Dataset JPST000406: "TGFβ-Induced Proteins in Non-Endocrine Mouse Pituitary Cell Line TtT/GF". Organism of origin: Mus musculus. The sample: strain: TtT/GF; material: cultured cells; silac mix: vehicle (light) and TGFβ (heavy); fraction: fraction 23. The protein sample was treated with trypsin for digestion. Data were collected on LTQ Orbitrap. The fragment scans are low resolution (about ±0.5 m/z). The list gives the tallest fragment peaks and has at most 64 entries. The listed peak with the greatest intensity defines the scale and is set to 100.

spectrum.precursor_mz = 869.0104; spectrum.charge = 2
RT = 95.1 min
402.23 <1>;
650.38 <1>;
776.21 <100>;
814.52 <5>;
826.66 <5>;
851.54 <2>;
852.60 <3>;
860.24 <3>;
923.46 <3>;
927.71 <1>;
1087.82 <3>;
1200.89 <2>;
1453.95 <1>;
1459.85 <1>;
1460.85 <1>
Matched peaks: [(776.21, "y14 2+"), (814.52, "y7"), (923.46, "b9"), (860.24, "parent-H2O 2+"), (1087.82, "y9"), (1200.89, "y10"), (1459.85, "b14"), (1453.95, "y13"), (1460.85, "b14 iso1"), (650.38, "b7")]
Shortlist: {"VSPPGVLC[+57.0215]LPVLNIPR[+6.0201]": "90%"}
Chemical formula: C73[13C]6H135N21O20S
Error: -3.0 ppm
From protein: Protein prune homolog 2 (Prune2, Q52KR3)
Protein positions: 48-63
Stretches of unproven order: V1-S2, P4-V6, C8-L9, P10-I14, P15-R16